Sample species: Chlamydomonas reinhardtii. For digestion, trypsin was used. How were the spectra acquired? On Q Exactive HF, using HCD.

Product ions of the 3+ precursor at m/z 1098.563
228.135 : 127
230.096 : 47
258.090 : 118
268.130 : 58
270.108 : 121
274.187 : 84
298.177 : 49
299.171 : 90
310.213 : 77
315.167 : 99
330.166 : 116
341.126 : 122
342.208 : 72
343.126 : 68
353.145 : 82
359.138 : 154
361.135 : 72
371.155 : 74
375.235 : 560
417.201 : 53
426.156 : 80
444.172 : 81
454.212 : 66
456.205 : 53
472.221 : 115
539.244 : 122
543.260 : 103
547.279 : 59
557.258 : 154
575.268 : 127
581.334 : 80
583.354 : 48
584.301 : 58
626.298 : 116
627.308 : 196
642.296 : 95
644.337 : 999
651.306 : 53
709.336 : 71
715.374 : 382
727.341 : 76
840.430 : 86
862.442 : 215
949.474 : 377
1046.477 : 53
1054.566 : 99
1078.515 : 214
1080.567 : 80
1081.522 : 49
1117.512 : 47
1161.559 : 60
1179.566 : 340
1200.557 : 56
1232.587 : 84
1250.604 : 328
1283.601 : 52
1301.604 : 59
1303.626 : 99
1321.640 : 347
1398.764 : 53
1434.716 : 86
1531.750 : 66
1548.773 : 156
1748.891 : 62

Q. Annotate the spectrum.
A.
228.135	internal-NL
230.096	internal-PC[+57.0215]-CO
258.090	internal-PC[+57.0215]
270.108	internal-PGD
274.187	y2
299.171	internal-NLA
315.167	internal-TVN
330.166	b3
341.126	internal-TPC[+57.0215]-H2O
359.138	internal-TPC[+57.0215]
361.135	internal-DSGT
371.155	internal-PGDT
375.235	y3
417.201	b4
456.205	b5-H2O
472.221	internal-PC[+57.0215]TL
543.260	internal-PC[+57.0215]TLA
547.279	y5
557.258	b6-H2O
575.268	b6
627.308	y6-NH3
644.337	y6
715.374	y7
862.442	y8
949.474	y9
1046.477	b10
1078.515	y10
1080.567	y21-NH3++
1117.512	b11
1161.559	y11-H2O
1179.566	y11
1200.557	b12-H2O
1232.587	y12-H2O
1250.604	y12
1301.604	b13-H2O
1303.626	y13-H2O
1321.640	y13
1434.716	y14
1531.750	y15-NH3
1548.773	y15
1748.891	y17

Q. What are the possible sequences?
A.
1. TLDSGTPC[+57.0215]TLATTLLTVNLAATESFAPGDTVR - confident

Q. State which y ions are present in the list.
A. y2, y3, y5, y6, y7, y8, y9, y10, y11, y12, y13, y14, y15 and y17.

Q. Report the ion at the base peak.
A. Assignment for m/z 644.337: y6, i.e. the last 6 residues (PGDTVR), charge 1+.

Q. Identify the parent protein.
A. Uncharacterized protein (CHLRE_09g392867v5, A0A2K3DCH9), residues 1414 to 1445 (not unique: other genes encoding it, 1).